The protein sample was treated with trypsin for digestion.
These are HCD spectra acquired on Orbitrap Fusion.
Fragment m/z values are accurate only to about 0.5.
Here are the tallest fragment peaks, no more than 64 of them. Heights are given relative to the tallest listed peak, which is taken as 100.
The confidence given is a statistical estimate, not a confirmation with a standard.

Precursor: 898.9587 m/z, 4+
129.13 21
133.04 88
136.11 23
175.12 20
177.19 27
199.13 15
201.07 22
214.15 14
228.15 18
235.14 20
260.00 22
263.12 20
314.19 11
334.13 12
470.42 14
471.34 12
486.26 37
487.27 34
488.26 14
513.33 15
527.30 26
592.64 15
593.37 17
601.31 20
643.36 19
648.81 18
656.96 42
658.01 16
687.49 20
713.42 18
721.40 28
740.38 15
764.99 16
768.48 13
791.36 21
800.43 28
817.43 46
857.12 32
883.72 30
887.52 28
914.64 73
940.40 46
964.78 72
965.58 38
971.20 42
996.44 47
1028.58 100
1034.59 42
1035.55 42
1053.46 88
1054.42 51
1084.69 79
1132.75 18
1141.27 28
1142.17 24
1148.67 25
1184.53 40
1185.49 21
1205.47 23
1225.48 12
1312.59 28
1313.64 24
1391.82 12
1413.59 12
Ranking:
1. SLIAGHMTEIMQLLNLDLADDSLM[Oxidation]ETPHRIAK (prob. 0.98)
Monoisotopic mass: 3591.8099 Da
Precursor mass error: -1.2 ppm
Share of listed intensity explained: 46%
Bonds covered: 16 of 31
Precursor neutral mass: 3591.806 Da
Residues whose order the peaks leave open: S1-L2, A4-T8, L14-N15, D21-T26, P27-H28, R29-K32
Fragment ions:
129.13 y1-H2O
201.07 b2
314.19 b3
487.27 y4
488.26 y4 iso1
527.30 b10 2+
656.96 b12 2+
713.42 b13 2+
721.40 y6
764.99 y13 2+
800.43 y14 2+
857.12 y15 2+
883.72 b16 2+
914.64 y16 2+
940.40 b9
971.20 y17 2+
1053.46 b10
1054.42 b10 iso1
1084.69 y19 2+
1141.27 y20 2+
1184.53 b11
1185.49 b11 iso1
1205.47 y21 2+
1312.59 b12
1313.64 b12 iso1
1391.82 y24 2+
1413.59 y12